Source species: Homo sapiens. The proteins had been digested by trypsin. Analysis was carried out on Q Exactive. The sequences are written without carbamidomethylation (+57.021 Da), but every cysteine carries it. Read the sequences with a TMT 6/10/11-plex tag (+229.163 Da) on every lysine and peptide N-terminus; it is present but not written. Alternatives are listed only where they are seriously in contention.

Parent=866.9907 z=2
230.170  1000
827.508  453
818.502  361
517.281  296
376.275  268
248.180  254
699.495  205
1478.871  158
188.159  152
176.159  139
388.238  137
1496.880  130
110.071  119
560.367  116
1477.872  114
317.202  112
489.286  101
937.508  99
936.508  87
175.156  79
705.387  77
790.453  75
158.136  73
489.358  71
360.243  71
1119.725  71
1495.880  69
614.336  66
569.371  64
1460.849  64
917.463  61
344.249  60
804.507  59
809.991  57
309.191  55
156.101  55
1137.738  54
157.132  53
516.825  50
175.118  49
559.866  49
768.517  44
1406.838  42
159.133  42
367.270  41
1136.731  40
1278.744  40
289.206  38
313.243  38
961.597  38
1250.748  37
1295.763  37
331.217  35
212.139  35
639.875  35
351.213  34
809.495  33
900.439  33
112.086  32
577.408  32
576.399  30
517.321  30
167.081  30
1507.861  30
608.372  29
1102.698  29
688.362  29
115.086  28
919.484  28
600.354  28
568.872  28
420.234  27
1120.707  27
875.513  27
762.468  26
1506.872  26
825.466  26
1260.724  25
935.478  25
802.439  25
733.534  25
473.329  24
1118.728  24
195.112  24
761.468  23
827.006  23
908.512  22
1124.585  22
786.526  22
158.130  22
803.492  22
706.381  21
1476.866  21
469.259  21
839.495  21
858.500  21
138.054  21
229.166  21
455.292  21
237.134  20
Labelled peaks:
- y1 +K, 376.28
- y2 +L, 489.36
- y4 +PL, 699.50
- b1 +S, 317.20
- b2 +A, 388.24
- b3 +E, 517.28
- b4 +P, 614.34
- y5-H3PO4, 768.52
- y8-H3PO4, 1118.73
- y8-H3PO4²⁺, 559.87
- b7-H3PO4, 936.51
- a1, 289.21
- a2, 360.24
- a3, 489.29
- int(PPR), 351.21
- imm R-NH3, 112.09
- whole tag, 230.17
- b7-H3PO4 M+1, 937.51
Putative IDs:
#1 SAEPPRS[Phospho]PLLK, very strong
Molecular formula: C69[13C]8H132N17[15N]2O23P
Precursor mass error: -1.3 ppm
Bond coverage: 7 of 10
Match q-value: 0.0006
Precursor neutral mass: 1731.967 Da
Residues whose order the peaks leave open: P5-S7, P8-L9